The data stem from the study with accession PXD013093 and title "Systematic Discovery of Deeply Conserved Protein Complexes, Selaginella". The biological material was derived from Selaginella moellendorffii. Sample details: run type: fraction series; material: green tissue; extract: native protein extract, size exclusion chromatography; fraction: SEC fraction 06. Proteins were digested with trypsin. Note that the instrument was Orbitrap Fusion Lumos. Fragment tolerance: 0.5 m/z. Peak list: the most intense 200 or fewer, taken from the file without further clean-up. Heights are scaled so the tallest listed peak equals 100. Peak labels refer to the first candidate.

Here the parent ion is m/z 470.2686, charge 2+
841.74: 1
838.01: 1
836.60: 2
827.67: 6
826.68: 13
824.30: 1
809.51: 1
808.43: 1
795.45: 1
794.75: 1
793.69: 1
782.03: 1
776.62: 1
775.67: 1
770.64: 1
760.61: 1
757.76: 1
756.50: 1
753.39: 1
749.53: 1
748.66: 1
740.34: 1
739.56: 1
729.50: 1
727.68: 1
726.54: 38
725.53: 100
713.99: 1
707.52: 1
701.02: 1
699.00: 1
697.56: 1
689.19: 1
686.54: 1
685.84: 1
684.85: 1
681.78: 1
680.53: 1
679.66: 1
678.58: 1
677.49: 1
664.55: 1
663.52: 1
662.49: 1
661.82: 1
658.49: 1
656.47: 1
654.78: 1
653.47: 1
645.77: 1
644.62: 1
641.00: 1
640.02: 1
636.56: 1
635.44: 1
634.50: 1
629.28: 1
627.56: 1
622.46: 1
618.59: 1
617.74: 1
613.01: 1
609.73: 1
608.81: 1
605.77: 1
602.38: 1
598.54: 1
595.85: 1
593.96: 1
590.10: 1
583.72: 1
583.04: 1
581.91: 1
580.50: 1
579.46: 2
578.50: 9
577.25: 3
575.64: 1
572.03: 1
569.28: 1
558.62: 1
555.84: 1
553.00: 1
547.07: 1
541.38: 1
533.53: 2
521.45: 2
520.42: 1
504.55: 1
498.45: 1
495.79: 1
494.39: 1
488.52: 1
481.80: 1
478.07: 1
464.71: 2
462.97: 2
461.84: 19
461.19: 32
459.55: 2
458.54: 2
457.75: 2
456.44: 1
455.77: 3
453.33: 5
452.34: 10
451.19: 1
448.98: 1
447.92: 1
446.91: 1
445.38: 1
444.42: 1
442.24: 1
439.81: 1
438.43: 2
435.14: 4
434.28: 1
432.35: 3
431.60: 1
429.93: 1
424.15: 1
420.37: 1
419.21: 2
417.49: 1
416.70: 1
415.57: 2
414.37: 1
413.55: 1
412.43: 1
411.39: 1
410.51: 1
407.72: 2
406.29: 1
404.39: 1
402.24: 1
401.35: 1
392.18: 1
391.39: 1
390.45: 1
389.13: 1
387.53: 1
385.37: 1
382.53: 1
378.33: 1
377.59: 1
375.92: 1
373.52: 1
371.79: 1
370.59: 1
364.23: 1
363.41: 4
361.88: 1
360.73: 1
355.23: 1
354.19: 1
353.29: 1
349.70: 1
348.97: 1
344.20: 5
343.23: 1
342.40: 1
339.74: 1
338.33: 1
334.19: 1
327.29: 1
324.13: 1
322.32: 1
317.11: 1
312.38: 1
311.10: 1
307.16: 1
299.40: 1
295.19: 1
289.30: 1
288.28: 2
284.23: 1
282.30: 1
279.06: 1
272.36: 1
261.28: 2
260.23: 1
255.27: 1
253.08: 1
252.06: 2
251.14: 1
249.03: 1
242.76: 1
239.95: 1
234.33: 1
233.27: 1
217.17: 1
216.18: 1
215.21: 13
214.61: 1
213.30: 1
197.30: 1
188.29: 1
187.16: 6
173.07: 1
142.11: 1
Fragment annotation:
578.50	y5
725.53	y6 +F
363.41	y6(2+)
826.68	y7 +T
215.21	b2 +IT
419.21	b4 +FG
344.20	b3-18
187.16	a2
461.19	precursor-18(2+)
420.37	b4+i
579.46	y5+i
726.54	y6+i
827.67	y7+i
Putative peptide: ITFGNFLK (prob. 0.98)
Precursor mass error: +0.1 ppm | Backbone bonds with an ion: 4 of 7 | Residues the ladder does not order: N5-K8